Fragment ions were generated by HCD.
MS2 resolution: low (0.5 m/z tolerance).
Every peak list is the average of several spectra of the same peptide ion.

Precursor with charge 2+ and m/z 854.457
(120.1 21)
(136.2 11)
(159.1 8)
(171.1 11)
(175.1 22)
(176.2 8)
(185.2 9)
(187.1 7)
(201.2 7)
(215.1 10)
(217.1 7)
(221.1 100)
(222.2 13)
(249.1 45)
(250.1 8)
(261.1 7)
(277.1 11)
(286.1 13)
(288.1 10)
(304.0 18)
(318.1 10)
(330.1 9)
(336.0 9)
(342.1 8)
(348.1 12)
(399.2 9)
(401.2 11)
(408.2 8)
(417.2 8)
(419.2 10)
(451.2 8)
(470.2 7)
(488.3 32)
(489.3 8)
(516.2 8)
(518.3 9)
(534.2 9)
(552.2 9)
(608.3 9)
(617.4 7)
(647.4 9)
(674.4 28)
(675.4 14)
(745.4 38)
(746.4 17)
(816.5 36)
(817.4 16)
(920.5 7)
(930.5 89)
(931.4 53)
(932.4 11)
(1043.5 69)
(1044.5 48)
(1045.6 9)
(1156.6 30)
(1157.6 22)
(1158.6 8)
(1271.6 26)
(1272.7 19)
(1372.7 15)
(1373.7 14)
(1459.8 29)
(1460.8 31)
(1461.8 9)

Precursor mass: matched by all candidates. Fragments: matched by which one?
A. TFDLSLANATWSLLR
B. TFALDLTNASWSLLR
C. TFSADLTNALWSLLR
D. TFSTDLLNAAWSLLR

Option: D; peptide: TFSTDLLNAAWSLLR.

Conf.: 99%
Explained peaks: 175.1 (y1) | 288.1 (y2) | 401.2 (y3) | 488.3 (y4) | 674.4 (y5) | 745.4 (y6) | 816.5 (y7) | 930.5 (y8) | 1043.5 (y9) | 1156.6 (y10) | 1271.6 (y11) | 1372.7 (y12) | 1459.8 (y13) | 249.1 (b2) | 336.0 (b3) | 552.2 (b5) | 470.2 (y4-H2O) | 318.1 (b3-H2O) | 419.2 (b4-H2O) | 534.2 (b5-H2O) | 647.4 (b6-H2O) | 221.1 (a2) | 120.1 (immonium F) | 159.1 (immonium W) | 489.3 (y4 M+1) | 675.4 (y5 M+1) | 746.4 (y6 M+1) | 817.4 (y7 M+1) | 931.4 (y8 M+1) | 1044.5 (y9 M+1) | 1157.6 (y10 M+1) | 1272.7 (y11 M+1) | 1373.7 (y12 M+1) | 1460.8 (y13 M+1)